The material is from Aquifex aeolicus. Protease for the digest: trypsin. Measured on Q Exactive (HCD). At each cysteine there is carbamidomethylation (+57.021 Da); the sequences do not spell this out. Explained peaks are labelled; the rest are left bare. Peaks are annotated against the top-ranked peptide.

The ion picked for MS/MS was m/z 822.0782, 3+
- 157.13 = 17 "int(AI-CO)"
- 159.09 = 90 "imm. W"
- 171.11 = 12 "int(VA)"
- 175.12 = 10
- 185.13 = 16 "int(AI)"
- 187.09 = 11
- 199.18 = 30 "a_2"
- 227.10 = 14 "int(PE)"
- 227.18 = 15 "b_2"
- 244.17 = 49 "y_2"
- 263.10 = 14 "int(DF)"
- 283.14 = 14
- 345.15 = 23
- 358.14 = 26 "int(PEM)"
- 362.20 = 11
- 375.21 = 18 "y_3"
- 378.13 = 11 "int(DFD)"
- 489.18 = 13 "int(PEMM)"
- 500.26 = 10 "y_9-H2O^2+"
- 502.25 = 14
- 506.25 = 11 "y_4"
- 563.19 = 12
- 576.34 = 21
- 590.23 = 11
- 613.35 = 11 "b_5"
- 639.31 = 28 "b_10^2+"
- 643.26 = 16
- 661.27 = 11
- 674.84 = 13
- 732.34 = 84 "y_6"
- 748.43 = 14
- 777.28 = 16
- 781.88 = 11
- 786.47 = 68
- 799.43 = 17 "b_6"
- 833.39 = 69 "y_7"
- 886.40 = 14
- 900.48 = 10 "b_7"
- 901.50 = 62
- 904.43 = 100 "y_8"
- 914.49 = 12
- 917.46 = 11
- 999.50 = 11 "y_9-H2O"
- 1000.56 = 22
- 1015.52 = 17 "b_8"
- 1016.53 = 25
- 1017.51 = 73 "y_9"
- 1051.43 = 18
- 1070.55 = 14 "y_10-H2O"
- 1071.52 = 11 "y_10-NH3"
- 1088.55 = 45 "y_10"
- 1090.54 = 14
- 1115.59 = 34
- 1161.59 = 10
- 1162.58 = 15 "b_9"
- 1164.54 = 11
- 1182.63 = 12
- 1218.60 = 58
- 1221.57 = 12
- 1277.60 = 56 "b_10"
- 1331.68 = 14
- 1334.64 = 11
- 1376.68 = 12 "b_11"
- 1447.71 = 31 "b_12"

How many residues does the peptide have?
21 residues.

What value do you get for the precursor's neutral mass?
Computed: 2463.213 Da. Method: (m/z − 1.00728) × 3.

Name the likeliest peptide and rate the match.
ILKEEWTDFDVAIATPEMMPK (99%)

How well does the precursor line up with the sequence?
We calculate m/z 822.0761, so the error is +2.5 ppm.